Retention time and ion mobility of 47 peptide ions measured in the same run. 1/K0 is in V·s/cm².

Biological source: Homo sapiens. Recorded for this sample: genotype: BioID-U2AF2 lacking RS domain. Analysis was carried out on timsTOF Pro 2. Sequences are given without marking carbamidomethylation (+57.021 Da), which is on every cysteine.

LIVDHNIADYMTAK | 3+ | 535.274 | 66.9 min | 0.838
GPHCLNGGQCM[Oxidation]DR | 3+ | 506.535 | 31.5 min | 0.789
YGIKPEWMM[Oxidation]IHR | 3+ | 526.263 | 57.0 min | 0.851
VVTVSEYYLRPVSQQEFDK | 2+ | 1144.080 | 69.1 min | 1.320
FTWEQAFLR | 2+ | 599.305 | 80.8 min | 0.936
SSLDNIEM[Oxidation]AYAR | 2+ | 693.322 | 57.6 min | 1.018
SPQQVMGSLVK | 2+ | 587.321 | 56.8 min | 0.937
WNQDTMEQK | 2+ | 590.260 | 34.4 min | 0.921
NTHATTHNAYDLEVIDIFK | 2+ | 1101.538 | 76.7 min | 1.266
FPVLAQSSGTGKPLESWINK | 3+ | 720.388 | 74.6 min | 0.957
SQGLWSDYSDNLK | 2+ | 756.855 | 64.7 min | 1.042
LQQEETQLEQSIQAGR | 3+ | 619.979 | 57.0 min | 0.912
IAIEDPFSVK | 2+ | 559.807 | 73.4 min | 0.902
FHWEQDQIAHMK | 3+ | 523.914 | 50.2 min | 0.822
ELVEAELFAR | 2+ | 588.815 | 71.5 min | 0.911
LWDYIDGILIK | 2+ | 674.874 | 93.6 min | 0.981
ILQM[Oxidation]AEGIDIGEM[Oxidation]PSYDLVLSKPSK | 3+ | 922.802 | 77.8 min | 1.124
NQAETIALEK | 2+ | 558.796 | 40.7 min | 0.925
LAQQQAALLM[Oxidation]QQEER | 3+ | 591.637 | 50.3 min | 0.920
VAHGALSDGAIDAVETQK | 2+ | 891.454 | 50.4 min | 1.153
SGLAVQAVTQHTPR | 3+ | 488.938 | 44.4 min | 0.854
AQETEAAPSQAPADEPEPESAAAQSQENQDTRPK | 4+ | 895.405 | 42.8 min | 1.073
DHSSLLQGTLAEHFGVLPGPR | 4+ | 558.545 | 79.9 min | 0.903
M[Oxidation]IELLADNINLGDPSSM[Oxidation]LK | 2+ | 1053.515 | 85.3 min | 1.192
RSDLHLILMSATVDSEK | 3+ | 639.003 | 65.6 min | 0.985
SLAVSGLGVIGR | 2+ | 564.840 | 68.3 min | 0.931
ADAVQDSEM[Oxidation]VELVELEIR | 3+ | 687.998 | 82.8 min | 0.945
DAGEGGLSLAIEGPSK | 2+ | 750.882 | 66.4 min | 1.022
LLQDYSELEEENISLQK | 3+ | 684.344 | 74.2 min | 0.952
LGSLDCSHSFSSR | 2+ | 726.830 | 39.9 min | 1.028
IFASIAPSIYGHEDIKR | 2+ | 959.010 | 61.0 min | 1.233
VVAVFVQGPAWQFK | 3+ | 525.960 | 84.5 min | 0.882
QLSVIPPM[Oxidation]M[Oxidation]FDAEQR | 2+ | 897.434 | 67.6 min | 1.110
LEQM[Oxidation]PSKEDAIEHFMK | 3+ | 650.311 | 51.6 min | 0.950
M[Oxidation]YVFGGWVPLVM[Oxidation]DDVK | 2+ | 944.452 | 93.3 min | 1.159
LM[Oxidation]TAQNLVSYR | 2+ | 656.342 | 52.7 min | 0.968
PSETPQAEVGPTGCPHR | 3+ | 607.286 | 33.0 min | 0.879
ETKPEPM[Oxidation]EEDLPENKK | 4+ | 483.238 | 28.2 min | 0.822
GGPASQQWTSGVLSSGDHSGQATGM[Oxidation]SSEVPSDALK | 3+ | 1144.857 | 64.7 min | 1.176
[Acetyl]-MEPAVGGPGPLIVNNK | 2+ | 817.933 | 79.6 min | 1.079
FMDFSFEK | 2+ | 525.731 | 71.4 min | 0.866
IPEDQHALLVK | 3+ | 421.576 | 44.5 min | 0.795
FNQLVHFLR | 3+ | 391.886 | 61.9 min | 0.759
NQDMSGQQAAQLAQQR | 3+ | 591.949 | 42.1 min | 0.913
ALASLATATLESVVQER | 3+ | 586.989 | 90.0 min | 0.905
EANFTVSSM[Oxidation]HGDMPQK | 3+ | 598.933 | 39.0 min | 0.929
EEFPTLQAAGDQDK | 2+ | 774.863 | 57.4 min | 1.039